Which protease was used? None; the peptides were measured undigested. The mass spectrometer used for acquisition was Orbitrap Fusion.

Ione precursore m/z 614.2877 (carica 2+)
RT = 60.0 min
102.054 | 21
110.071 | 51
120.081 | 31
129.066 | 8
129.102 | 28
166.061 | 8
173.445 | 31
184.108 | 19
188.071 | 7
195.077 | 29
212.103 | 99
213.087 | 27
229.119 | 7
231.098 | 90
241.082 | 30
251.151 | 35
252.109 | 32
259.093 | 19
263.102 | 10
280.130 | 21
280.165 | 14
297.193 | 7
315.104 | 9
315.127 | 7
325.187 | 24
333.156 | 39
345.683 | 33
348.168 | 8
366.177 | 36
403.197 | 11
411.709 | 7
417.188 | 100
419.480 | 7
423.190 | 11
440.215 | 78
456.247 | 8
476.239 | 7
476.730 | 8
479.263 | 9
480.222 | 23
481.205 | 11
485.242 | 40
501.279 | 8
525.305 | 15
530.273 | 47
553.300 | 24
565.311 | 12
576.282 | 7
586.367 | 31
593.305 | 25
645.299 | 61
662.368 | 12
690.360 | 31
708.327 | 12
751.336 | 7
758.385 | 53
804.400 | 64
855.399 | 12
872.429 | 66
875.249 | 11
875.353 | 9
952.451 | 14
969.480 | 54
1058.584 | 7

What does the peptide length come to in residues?
The peptide has 10 residues.

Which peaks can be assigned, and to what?
102.054 → a1
110.071 → imm. H
120.081 → imm. F
184.108 → int. PN-CO
212.103 → int. PN
229.119 → int. ID
231.098 → a2
241.082 → b2-H2O
251.151 → int. IH
252.109 → int. HN
259.093 → b2
263.102 → y2-NH3
280.130 → y2
325.187 → int. PNI
366.177 → int. DIH
417.188 → y3
440.215 → int. PNID
456.247 → int. NIDI
476.239 → y8-H2O^2
476.730 → y8-NH3^2
479.263 → int. IDIH
480.222 → int. DIHN
485.242 → y8^2
530.273 → y4
553.300 → int. PNIDI
645.299 → y5
690.360 → int. PNIDIH
758.385 → y6
855.399 → y7-NH3
872.429 → y7
952.451 → y8-NH3
969.480 → y8

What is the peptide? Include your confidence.
EEPNIDIHNF 99%